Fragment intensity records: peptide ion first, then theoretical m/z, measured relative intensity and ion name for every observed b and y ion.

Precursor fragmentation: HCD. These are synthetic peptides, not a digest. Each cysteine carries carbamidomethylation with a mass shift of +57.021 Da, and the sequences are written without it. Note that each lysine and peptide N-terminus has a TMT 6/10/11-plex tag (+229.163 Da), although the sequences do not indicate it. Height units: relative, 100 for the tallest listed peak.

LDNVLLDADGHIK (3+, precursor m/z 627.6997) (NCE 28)
313.713 54 y(3)²⁺
342.224 74 y(4)²⁺
343.254 3 b(1)
376.276 100 y(1)
399.737 22 y(5)²⁺
435.256 69 y(6)²⁺
458.281 16 b(2)
489.360 88 y(2)
492.769 15 y(7)²⁺
549.311 12 y(8)²⁺
572.324 15 b(3)
605.853 9 y(9)²⁺
626.419 23 y(3)
655.388 3 y(10)²⁺
671.393 59 b(4)
683.440 14 y(4)
696.870 77 b(11)²⁺
712.409 10 y(11)²⁺
753.412 32 b(12)²⁺
769.922 6 y(12)²⁺
784.477 46 b(5)
798.467 21 y(5)
869.504 9 y(6)
897.561 11 b(6)
984.531 18 y(7)
1012.588 34 b(7)
1083.625 6 b(8)
1097.615 7 y(8)
1198.652 22 b(9)
1255.673 24 b(10)

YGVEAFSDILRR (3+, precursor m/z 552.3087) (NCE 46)
166.114 2 y(2)²⁺
175.119 100 y(1)
222.656 4 y(3)²⁺
279.198 43 y(4)²⁺
331.220 4 y(2)
336.711 3 y(5)²⁺
380.227 4 y(6)²⁺
393.234 25 b(1)
444.304 7 y(3)
450.255 82 b(2)
453.761 4 y(7)²⁺
489.280 6 y(8)²⁺
549.323 80 b(3)
553.801 2 y(9)²⁺
557.388 10 y(4)
603.336 12 y(10)²⁺
631.846 4 y(11)²⁺
672.415 3 y(5)
678.366 99 b(4)
749.403 34 b(5)
759.447 5 y(6)
896.472 3 b(6)
906.516 2 y(7)
977.553 2 y(8)
1098.531 8 b(8)
1106.595 5 y(9)

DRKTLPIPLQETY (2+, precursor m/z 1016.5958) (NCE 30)
182.081 9 y(1)
283.129 11 y(2)
345.197 14 b(1)
501.298 3 b(2)
540.230 5 y(4)
585.374 12 b(6)²⁺
641.916 80 b(7)²⁺
690.442 19 b(8)²⁺
746.984 40 b(9)²⁺
750.367 48 y(6)
811.014 64 b(10)²⁺
844.501 48 y(12)²⁺
875.535 100 b(11)²⁺
926.059 45 b(12)²⁺
959.604 5 b(4)
960.504 12 y(8)
1072.688 18 b(5)
1282.825 45 b(7)
1492.962 7 b(9)

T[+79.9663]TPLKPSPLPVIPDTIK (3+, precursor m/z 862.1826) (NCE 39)
376.276 42 y(1)
401.747 5 y(5)²⁺
411.184 12 b(1)
458.289 2 y(6)²⁺
489.360 12 y(2)
512.232 3 b(2)
540.317 17 b(5)²⁺
556.350 1 y(8)²⁺
588.843 1 b(6)²⁺
590.407 45 y(3)
632.359 5 b(7)²⁺
680.886 2 b(8)²⁺
705.434 10 y(4)
722.369 1 b(4)
737.428 13 b(9)²⁺
802.487 100 y(5)
892.030 1 b(12)²⁺
915.571 12 y(6)
932.090 2 y(13)²⁺
1014.640 2 y(7)
1037.158 2 y(15)²⁺
1079.627 2 b(5)
1087.682 2 y(16)²⁺
1111.692 21 y(8)
1224.776 1 y(9)
1321.829 3 y(10)
1505.914 4 y(12)

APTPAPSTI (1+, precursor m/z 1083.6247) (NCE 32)
233.150 7 y(2)
301.207 85 b(1)
320.182 4 y(3)
398.260 12 b(2)
417.234 88 y(4)
488.271 9 y(5)
499.308 100 b(3)
585.324 67 y(6)
596.361 2 b(4)
667.398 94 b(5)
686.372 9 y(7)
764.450 2 b(6)
783.425 42 y(8)
851.482 8 b(7)
952.530 11 b(8)

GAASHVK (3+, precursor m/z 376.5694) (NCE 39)
287.192 2 b(1)
306.705 2 y(3)²⁺
327.182 2 b(5)²⁺
358.229 8 b(2)
376.276 100 y(1)
429.266 16 b(3)
475.344 19 y(2)
516.298 24 b(4)
612.403 1 y(3)
653.357 1 b(5)

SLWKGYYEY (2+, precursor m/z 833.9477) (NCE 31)
182.081 2 y(1)
311.124 2 y(2)
317.202 25 b(1)
430.286 25 b(2)
474.187 1 y(3)
487.315 30 b(4)²⁺
515.826 18 b(5)²⁺
597.358 59 b(6)²⁺
616.366 16 b(3)
678.889 57 b(7)²⁺
743.411 100 b(8)²⁺
973.624 4 b(4)
1030.645 3 b(5)
1051.530 15 y(6)
1237.609 14 y(7)
1350.693 11 y(8)
1356.772 1 b(7)

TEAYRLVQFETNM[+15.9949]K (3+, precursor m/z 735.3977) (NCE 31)
331.218 29 b(1)
376.276 86 y(1)
425.735 29 b(5)²⁺
460.260 43 b(2)
531.298 29 b(3)
531.811 29 b(7)²⁺
595.840 43 b(8)²⁺
637.354 29 y(3)
669.374 29 b(9)²⁺
694.361 29 b(4)
733.896 100 b(10)²⁺
738.402 43 y(4)
784.420 29 b(11)²⁺
841.441 71 b(12)²⁺
867.444 14 y(5)
872.966 29 y(12)²⁺
914.959 29 b(13)²⁺
937.488 29 y(13)²⁺
1014.513 43 y(6)
1062.615 14 b(7)
1142.571 14 y(7)
1190.673 14 b(8)

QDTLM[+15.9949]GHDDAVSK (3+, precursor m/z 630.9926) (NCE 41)
358.229 19 b(1)
376.276 38 y(1)
463.308 100 y(2)
473.256 57 b(2)
500.767 17 y(7)²⁺
514.755 3 b(7)²⁺
562.376 45 y(3)
572.269 8 b(8)²⁺
574.303 70 b(3)
629.782 18 b(9)²⁺
633.413 41 y(4)
687.387 60 b(4)
748.440 35 y(5)
834.423 13 b(5)
863.467 41 y(6)
891.444 11 b(6)
1000.526 4 y(7)
1057.548 6 y(8)

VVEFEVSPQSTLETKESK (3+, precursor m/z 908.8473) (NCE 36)
329.239 77 b(1)
376.276 23 y(1)
428.307 43 b(2)
463.308 30 y(2)
475.308 9 y(4)²⁺
525.832 36 y(5)²⁺
557.350 62 b(3)
590.353 16 y(6)²⁺
592.350 19 y(3)
646.895 12 y(7)²⁺
697.419 13 y(8)²⁺
704.418 35 b(4)
740.935 19 y(9)²⁺
804.964 4 y(10)²⁺
833.461 100 b(5)
853.490 97 y(11)²⁺
897.006 59 y(12)²⁺
932.529 70 b(6)
946.541 20 y(13)²⁺
949.608 17 y(4)
1011.062 16 y(14)²⁺
1019.561 90 b(7)
1050.656 32 y(5)
1067.096 9 b(15)²⁺
1084.596 19 y(15)²⁺
1116.614 3 b(8)
1131.617 13 b(16)²⁺
1149.117 16 y(16)²⁺
1175.133 4 b(17)²⁺
1179.698 32 y(6)
1198.652 23 y(17)²⁺
1244.672 12 b(9)
1292.783 16 y(7)
1331.704 4 b(10)
1393.830 12 y(8)
1432.752 3 b(11)
1480.862 19 y(9)
1545.836 4 b(12)
1608.921 4 y(10)
1674.879 4 b(13)
1705.974 25 y(11)
1793.006 14 y(12)

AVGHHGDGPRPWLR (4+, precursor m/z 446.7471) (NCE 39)
175.119 38 y(1)
286.171 4 y(4)²⁺
288.203 5 y(2)
297.682 2 b(4)²⁺
301.207 26 b(1)
366.211 3 b(5)²⁺
394.722 3 b(6)²⁺
397.544 30 y(10)³⁺
400.276 26 b(2)
412.748 3 y(6)²⁺
441.259 100 y(7)²⁺
443.230 4 y(11)³⁺
452.235 8 b(7)²⁺
457.297 66 b(3)
480.746 7 b(8)²⁺
495.260 2 y(13)³⁺
498.772 3 y(8)²⁺
527.283 45 y(9)²⁺
537.290 2 b(13)³⁺
571.335 34 y(4)
594.356 27 b(4)
595.812 19 y(10)²⁺
664.342 1 y(11)²⁺
692.853 2 y(12)²⁺

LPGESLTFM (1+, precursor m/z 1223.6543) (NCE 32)
297.127 3 y(2)
343.254 100 b(1)
398.174 1 y(3)
440.307 5 b(2)
497.328 7 b(3)
626.371 35 b(4)
713.403 42 b(5)
826.487 38 b(6)
881.407 76 y(8)
927.535 42 b(7)
1074.603 19 b(8)

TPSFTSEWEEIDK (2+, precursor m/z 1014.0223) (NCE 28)
331.218 79 b(1)
376.276 100 y(1)
491.303 20 y(2)
515.303 11 b(3)
604.387 11 y(3)
662.371 12 b(4)
733.429 8 y(4)
763.419 13 b(5)
848.917 32 y(12)²⁺
862.472 11 y(5)
979.493 16 b(7)
1048.551 16 y(6)
1177.594 8 y(7)
1264.626 9 y(8)
1423.658 8 b(10)
1536.742 7 b(11)
1651.769 20 b(12)
1696.827 24 y(12)